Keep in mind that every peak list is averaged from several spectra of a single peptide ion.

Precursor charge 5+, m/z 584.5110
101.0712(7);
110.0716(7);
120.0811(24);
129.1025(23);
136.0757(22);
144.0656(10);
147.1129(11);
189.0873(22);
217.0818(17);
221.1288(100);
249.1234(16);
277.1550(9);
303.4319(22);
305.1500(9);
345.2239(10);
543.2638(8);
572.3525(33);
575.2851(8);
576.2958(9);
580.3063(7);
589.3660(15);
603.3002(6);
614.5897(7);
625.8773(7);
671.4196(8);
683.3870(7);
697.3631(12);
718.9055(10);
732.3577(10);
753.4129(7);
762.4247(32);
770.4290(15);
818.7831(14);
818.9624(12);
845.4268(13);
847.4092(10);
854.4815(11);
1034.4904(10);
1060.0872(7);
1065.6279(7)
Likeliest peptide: TFDTPTHPNSLALSADGKTLYVSVKQK
Reliability: secure
PTMs: none; Calculated mass: 2917.5185 Da; Share of listed intensity explained: 65%; Protein: Uncharacterized protein YncE (yncE, P76116); Residues: 309-335; Organism: Escherichia coli; Order not fixed by the main ion series: T1-F2, D3-T4, P5-H7, P8-L11, G17-K18, T19-V22, S23-Q26
Fragment annotation: y_1 (147.1129); y_5 (589.3660); y_9 (1065.6279); y_11++ (625.8773); y_12++ (683.3870); y_13++ (718.9055); y_14++ (762.4247); y_15++ (818.9624); y_16++ (854.4815); y_20++ (1060.0872); y_23+++ (818.7831); b_2 (249.1234); y_1-H2O (129.1025); y_14-H2O++ (753.4129); a_2 (221.1288); int. DT-CO (189.0873); int. DT (217.0818); int. LY (277.1550); imm Q (101.0712); imm H (110.0716); imm F (120.0811); imm Y (136.0757)

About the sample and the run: The analysed material came from Escherichia coli. Ion dissociation was performed by HCD.